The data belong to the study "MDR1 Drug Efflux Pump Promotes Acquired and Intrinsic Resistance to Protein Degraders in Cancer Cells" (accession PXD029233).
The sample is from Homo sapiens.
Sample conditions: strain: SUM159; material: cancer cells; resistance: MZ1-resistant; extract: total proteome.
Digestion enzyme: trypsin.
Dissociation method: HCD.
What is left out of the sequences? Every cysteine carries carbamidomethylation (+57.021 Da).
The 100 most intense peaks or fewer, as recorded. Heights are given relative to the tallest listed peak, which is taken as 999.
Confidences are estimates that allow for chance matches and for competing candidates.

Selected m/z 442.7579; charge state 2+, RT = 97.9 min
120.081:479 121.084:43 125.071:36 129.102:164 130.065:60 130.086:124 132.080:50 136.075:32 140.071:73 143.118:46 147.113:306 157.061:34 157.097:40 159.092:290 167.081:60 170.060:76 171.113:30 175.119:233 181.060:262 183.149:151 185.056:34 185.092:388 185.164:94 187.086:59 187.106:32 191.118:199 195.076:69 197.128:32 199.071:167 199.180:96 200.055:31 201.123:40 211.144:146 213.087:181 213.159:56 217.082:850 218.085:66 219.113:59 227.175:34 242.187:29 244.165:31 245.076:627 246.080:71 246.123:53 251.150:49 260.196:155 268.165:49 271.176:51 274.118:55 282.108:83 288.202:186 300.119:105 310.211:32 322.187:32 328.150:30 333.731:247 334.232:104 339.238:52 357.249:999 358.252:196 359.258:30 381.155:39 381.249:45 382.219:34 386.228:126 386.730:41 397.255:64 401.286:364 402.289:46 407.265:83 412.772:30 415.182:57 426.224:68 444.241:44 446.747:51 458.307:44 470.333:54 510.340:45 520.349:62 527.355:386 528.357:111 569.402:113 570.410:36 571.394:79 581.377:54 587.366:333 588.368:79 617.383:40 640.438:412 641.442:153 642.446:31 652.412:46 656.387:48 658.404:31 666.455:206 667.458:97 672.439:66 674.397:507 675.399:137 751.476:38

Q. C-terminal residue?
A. K, that is, lysine.

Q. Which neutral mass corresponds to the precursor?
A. Subtract 1.00728 from the m/z and multiply the result by 2: 883.501 Da.

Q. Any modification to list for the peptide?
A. Nope.

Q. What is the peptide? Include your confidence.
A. DELGIPLK
Confidence: 0.99

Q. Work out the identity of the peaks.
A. 129.102 = y1-H2O, 130.086 = y1-NH3, 147.113 = y1, 217.082 = a2, 218.085 = a2+i, 242.187 = y2-H2O, 245.076 = b2, 246.080 = b2+i, 260.196 = y2, 268.165 = GIP internal, 339.238 = y3-H2O, 357.249 = y3, 358.252 = y3+i, 359.258 = y3+2i, 381.249 = LGIP internal, 415.182 = b4, 470.333 = y4, 527.355 = y5, 528.357 = y5+i, 640.438 = y6, 641.442 = y6+i, 642.446 = y6+2i, 751.476 = y7-H2O

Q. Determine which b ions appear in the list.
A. b2 and b4.

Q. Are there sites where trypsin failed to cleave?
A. None were missed.

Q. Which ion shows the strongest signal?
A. The m/z 357.249 peak is y3, meaning the last 3 residues (PLK), charge 1+.